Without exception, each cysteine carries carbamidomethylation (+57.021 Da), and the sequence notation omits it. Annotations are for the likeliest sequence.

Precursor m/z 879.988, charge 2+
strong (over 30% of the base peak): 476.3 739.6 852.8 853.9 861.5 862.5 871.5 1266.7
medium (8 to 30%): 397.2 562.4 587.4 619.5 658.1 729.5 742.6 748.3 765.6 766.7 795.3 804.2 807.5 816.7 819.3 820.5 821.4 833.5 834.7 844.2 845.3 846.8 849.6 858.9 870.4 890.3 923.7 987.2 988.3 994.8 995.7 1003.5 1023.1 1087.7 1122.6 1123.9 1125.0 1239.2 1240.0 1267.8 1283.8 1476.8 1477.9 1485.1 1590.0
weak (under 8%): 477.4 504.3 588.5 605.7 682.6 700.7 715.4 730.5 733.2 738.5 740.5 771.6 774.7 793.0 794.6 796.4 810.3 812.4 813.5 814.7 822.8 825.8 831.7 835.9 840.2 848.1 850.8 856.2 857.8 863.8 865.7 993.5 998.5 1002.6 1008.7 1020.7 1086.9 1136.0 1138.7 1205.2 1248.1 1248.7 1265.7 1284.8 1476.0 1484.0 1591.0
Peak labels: 476.3 (y4+), 605.7 (y5+ +E), 739.6 (y6+ +K[Label:13C(6)]), 852.8 (y7+ +L), 923.7 (y8+ +A), 994.8 (y9+ +A), 1123.9 (y10+ +E), 562.4 (y10++), 1484.0 (y14+), 742.6 (y14++), 765.6 (b7+), 1020.7 (b10+ +AAL), 1283.8 (b12+ +K[Label:13C(6)]E), 804.2 (b15++ +PII), 587.4 (y5-H2O+), 834.7 (y7-H2O+), 504.3 (b5-NH3+), 619.5 (b6-NH3+), 748.3 (b7-NH3+), 819.3 (b8-NH3+), 1002.6 (b10-H2O+), 1003.5 (b10-NH3+), 1265.7 (b12-H2O+), 1266.7 (b12-NH3+), 1476.8 (b14-NH3+), 1590.0 (b15-NH3+), 871.5 (p-H2O++), 477.4 (y4+ isotope), 740.5 (y6+ isotope), 995.7 (y9+ isotope), 1125.0 (y10+ isotope), 1267.8 (b12-NH3+ isotope), 1284.8 (b12+ isotope), 1477.9 (b14-NH3+ isotope), 1591.0 (b15-NH3+ isotope)
First choice: QFSSADEAALK[Label:13C(6)]EPIIK[Label:13C(6)]
How sure: 99%
Competing matches: nothing close
Formula: C66[13C]12H127N19O26
Calculated mass: 1757.9602 Da
Bond coverage: 9 of 15
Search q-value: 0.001
Protein: Methylcrotonoyl-CoA carboxylase beta chain, mitochondrial (MCCC2, Q9HCC0)
Location: 496-511
Species: Homo sapiens
Residues the ladder does not order: Q1-F2, S3-D6, P13-I15

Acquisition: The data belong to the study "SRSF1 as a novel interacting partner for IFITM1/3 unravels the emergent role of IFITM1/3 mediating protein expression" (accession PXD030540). The sample was prepared from Homo sapiens. Experimental condition: strain: SiHa; material: cell lysate streptavidin pull-down eluate; time: 24 h after transfection; extract: streptavidin affinity purification; silac mix: SBP-IFITM1 pull-down vs SBP-empty vector pull-down. The proteins underwent trypsin digestion. Spectra were acquired by CID fragmentation; the instrument was LTQ Orbitrap Elite. MS2 resolution: low (0.5 m/z tolerance).